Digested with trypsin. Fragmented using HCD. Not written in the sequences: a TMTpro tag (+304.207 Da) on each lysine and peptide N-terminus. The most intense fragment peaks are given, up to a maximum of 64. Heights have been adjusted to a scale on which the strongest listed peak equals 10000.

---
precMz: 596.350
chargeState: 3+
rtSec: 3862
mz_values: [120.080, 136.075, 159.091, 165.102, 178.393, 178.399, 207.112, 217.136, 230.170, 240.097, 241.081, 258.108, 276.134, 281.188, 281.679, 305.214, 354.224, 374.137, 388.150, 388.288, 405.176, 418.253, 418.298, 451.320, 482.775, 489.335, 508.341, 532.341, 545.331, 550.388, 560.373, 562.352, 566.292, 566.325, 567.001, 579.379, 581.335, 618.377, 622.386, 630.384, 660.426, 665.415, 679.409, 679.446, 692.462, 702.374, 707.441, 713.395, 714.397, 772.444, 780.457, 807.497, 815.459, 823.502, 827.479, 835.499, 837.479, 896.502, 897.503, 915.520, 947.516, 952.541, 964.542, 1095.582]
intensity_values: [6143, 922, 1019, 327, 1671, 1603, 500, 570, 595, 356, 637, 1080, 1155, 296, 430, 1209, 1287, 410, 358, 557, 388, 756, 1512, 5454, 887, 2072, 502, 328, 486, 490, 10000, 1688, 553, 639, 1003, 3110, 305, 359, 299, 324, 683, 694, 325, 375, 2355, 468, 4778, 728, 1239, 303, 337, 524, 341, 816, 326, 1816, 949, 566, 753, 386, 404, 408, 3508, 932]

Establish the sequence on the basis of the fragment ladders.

Neutral precursor mass: 1786.028 Da, from m/z 596.350 at charge 3+.

In the y series, reading runs from the C-terminus and begins at water plus a proton (19.018):
y1 451.320: +432.302 = K(+304.21)
y2 579.379: +128.059 = Q
y3 692.462: +113.083 = L/I
y4 823.502: +131.040 = M
y5 952.541: +129.039 = E
End of the y ladder to MH+: 834.49 = a stretch that the mass alone does not identify

Stepping through the b ions from the N-terminus, beginning from a proton (1.007):
b1 418.298: +417.291 = L/I with the terminal +304.21
b2 489.335: +71.037 = A
b3 560.373: +71.038 = A
b4 707.441: +147.068 = F
b5 835.499: +128.058 = Q
b6 964.542: +129.043 = E
b7 1095.582: +131.040 = M
The whole peptide (MH+ - H2O) lies 673.44 above the last b ion, matching a stretch that the mass alone does not identify

Calculated mass 1786.031 Da; matched peptide IAAFQEMLQK. The masses do not tell L from I, so that choice is not read from the ladders.

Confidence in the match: very high, 99%
Fragment ions: immonium F = 120.080, int(QE-H2O) = 240.097, int(QE) = 258.108, int(FQ) = 276.134, y2-NH3++ = 281.679, intact tag = 305.214, int(FQE) = 405.176, b1 = 418.298, y1 = 451.320, b2 = 489.335, b3 = 560.373, y2-NH3 = 562.352, y2 = 579.379, a4 = 679.446, y3 = 692.462, b4 = 707.441, y4 = 823.502, b5 = 835.499, b6-NH3 = 947.516, y5 = 952.541, b6 = 964.542, b7 = 1095.582